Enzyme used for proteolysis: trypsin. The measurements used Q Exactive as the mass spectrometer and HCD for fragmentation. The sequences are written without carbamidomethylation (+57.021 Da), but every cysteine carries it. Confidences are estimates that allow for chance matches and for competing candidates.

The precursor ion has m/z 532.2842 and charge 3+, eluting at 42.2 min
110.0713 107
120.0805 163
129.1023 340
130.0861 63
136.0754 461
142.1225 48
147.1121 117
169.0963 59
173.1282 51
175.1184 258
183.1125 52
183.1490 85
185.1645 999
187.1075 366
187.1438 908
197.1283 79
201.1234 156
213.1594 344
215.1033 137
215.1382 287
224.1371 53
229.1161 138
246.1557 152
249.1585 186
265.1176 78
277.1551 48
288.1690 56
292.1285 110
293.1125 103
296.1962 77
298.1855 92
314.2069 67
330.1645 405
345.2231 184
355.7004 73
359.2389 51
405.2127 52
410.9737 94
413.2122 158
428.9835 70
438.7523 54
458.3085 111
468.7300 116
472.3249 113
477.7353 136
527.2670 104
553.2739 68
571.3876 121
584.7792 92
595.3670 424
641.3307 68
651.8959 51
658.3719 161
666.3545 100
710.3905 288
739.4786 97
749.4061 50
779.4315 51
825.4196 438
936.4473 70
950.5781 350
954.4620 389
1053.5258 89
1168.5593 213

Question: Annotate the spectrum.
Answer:
ion	m/z
imm(H)	110.07
int. VT-CO	173.13
y1	175.12
int. VT-H2O	183.11
a2	185.16
int. DV-CO	187.11
int. TL-CO	187.14
int. TL-H2O	197.13
int. VT	201.12
b2	213.16
int. DV	215.10
int. TL	215.14
int. LD	229.12
y2	246.16
b3-H2O	296.20
y5 2+	298.19
b3	314.21
int. TLD	330.16
y3	345.22
y6 2+	355.70
y7 2+	413.21
y4	458.31
y8-H2O 2+	468.73
y8 2+	477.74
y9 2+	527.27
y10 2+	584.78
y5	595.37
y11 2+	641.33
y6	710.39
y7	825.42
y8-H2O	936.45
y8	954.46
y9	1053.53
y10	1168.56

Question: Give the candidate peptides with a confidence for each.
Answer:
1. LVTLDVEN[Deamidated]DHIVAR - 0.99

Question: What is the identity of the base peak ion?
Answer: At m/z 185.1645: a2, corresponding to the first 2 residues (LV), charge 1+, minus CO.

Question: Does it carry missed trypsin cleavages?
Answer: Count: 0.

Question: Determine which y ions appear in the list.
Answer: y1, y2, y3, y4, y5, y6, y7, y8, y9, y10 and y11.